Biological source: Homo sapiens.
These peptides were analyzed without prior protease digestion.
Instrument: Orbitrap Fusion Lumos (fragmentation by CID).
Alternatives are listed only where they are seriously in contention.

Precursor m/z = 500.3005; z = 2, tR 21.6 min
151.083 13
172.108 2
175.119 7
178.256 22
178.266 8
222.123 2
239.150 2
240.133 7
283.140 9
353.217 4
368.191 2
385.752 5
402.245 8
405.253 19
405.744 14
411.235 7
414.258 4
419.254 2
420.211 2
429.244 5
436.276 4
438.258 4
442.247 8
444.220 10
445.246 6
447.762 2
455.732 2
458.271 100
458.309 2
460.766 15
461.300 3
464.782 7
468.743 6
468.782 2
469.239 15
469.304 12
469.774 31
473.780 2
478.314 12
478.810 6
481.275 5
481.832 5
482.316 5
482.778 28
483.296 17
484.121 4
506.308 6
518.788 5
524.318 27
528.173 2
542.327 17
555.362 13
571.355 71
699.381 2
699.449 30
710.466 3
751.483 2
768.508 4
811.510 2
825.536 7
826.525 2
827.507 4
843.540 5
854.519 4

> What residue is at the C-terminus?
R = arginine.

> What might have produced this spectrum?
ATQKLPVSR
Confidence in the match: secure, 99%

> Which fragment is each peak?
458.27	y4
571.36	y5
699.45	y6
524.32	b5-H2O
405.25	y7-H2O++
542.33	b5
405.74	y7-NH3++
283.14	b3-H2O
411.24	b4-H2O
464.78	y8++
175.12	y1
429.24	b4
827.51	y7
414.26	y7++

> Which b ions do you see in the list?
b4 and b5.

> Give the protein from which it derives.
Ras-associated and pleckstrin homology domains-containing protein 1 (RAPH1, Q70E73), residues 117 to 125.

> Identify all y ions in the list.
y1, y4, y5, y6, y7 and y8.

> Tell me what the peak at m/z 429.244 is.
m/z 429.244 is b4: the first 4 residues (ATQK), charge 1+.